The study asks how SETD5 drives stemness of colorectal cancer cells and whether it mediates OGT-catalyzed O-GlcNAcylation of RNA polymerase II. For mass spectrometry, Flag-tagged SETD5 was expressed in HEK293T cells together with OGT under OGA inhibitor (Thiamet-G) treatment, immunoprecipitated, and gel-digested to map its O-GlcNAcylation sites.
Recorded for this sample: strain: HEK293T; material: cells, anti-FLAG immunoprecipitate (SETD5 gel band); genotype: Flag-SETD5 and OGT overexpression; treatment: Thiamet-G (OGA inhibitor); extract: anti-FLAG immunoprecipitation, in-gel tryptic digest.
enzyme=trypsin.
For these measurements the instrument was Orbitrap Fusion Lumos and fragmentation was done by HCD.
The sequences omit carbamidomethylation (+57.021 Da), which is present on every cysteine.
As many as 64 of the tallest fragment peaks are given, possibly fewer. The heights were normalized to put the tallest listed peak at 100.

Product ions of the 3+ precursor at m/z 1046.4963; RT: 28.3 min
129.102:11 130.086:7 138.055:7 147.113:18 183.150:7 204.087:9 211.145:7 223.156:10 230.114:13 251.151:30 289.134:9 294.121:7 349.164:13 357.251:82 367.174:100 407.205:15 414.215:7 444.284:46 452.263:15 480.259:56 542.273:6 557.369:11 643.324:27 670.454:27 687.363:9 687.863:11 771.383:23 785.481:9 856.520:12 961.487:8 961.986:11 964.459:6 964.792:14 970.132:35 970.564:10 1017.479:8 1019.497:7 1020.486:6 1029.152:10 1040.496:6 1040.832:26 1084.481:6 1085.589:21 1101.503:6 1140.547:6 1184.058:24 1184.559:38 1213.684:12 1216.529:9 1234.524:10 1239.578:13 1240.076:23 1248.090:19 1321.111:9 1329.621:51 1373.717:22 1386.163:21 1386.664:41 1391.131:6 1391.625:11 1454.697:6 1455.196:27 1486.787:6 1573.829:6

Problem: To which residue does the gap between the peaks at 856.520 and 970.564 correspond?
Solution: Gap of 114.044 observed, consistent with residue mass 114.043 for asparagine (N).

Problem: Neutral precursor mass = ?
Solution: 3136.467 Da, calculated as (m/z − 1.00728) × 3.

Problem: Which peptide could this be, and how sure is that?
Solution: TQHLYQSNEN(+0.98)SSSSSICKDNADLLSPLK
Confidence in the match: 95%

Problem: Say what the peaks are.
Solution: b3 = 367.17, y3 = 357.25, b4 = 480.26, y24²⁺ = 1329.62, y4 = 444.28, y25²⁺ 13C = 1386.66, y22²⁺ 13C = 1184.56, y26³⁺ = 970.13, int. HL = 251.15, b5 = 643.32, y6 = 670.45, p-NH3³⁺ = 1040.83, y22²⁺ = 1184.06, y23-NH3²⁺ 13C = 1240.08, b6 = 771.38, y12 = 1373.72, y10 = 1085.59, y25²⁺ = 1386.16, y23²⁺ = 1248.09, y1 = 147.11, a4 = 452.26, b3-H2O = 349.16, y23-NH3²⁺ = 1239.58, b2 = 230.11, y11 = 1213.68, y8 = 856.52, y12²⁺ 13C = 687.86, y5 = 557.37, y18²⁺ 13C = 961.99, y1-H2O = 129.10, b25²⁺ 13C = 1391.63, int. HL-CO = 223.16, b22²⁺ = 1234.52, y9 = 970.56, y12²⁺ = 687.36, y24-NH3²⁺ = 1321.11, int. CK = 289.13, b10 = 1216.53, y7 = 785.48, y18²⁺ = 961.49, int. HLY = 414.22, int. PL-CO = 183.15, int. PL = 211.15, y1-NH3 = 130.09, p-H2O³⁺ = 1040.50, y26²⁺ = 1454.70, b25²⁺ = 1391.13, int. QHLY = 542.27, y14 = 1573.83, b9 = 1101.50, y21²⁺ = 1140.55